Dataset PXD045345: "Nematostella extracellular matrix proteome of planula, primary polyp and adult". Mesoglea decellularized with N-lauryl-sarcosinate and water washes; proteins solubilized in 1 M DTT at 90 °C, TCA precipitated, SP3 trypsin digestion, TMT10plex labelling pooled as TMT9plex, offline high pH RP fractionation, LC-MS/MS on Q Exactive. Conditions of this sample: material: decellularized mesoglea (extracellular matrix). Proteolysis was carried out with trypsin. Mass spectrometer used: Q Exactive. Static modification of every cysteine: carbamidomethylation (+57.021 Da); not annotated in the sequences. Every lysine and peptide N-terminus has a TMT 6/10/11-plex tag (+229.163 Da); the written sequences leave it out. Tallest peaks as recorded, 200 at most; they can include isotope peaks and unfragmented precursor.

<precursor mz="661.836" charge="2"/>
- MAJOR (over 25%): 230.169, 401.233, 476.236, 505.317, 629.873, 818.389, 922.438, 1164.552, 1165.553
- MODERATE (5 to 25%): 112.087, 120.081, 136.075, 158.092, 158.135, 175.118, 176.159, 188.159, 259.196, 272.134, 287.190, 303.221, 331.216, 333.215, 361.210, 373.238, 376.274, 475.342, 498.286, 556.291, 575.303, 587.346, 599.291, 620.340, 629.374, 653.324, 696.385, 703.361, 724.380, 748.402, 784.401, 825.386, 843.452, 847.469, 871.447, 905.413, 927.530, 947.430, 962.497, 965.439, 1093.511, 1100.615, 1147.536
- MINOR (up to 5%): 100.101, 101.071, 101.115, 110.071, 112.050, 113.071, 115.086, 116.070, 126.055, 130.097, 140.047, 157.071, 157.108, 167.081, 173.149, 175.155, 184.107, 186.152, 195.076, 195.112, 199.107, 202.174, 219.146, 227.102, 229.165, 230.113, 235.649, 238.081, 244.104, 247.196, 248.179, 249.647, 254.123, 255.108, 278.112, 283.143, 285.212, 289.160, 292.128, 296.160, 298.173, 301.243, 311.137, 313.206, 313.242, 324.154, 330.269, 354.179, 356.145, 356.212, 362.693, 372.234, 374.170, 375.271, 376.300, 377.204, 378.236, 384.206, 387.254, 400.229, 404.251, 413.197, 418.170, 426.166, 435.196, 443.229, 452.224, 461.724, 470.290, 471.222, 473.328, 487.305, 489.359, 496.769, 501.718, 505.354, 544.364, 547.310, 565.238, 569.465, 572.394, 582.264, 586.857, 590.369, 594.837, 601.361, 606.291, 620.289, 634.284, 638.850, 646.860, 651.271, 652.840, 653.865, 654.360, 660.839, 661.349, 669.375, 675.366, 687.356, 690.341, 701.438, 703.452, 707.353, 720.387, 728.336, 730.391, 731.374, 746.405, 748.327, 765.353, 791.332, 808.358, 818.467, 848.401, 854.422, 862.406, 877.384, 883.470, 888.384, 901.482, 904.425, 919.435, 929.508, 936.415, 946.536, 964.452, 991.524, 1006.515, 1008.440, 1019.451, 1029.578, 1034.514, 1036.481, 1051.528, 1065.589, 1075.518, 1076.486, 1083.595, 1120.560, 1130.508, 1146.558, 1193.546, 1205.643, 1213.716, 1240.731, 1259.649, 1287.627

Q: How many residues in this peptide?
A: The peptide is 9 residues long.

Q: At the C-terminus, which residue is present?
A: R = arginine.

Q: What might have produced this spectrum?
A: GNPPEFYNR (0.99)

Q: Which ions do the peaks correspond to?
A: y1 +R 175.118, y2 +N 289.160, y3 +Y 452.224, y4 +F 599.291, y5 +E 728.336, y6 +P 825.386, y6++ 413.197, y7 +P 922.438, y7++ 461.724, y8 +N 1036.481, b1 +G 287.190, b2 +N 401.233, b3 +P 498.286, b5 +PE 724.380, b6 +F 871.447, b7 +Y 1034.514, y1-H2O 157.108, y1-NH3 158.092, y2-NH3 272.134, y3-NH3 435.196, y4-NH3 582.264, y6-NH3 808.358, y7-H2O 904.425, y7-NH3 905.413, y8-NH3 1019.451, b2-NH3 384.206, b5-NH3 707.353, b6-NH3 854.422, a1 259.196, a2 373.238, a3 470.290, a5 696.385, a6 843.452, a7 1006.515, precursor-NH3++ 653.324, int(PPE) 324.154, int(PEF) 374.170, int(PPEF) 471.222, int(PPEFY) 634.284, int(PEFYN) 651.271, int(PPEFYN) 748.327, imm. R-NH3 112.087, imm. F 120.081, imm. Y 136.075, intact tag 230.169

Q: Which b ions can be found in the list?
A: b1, b2, b3, b5, b6 and b7.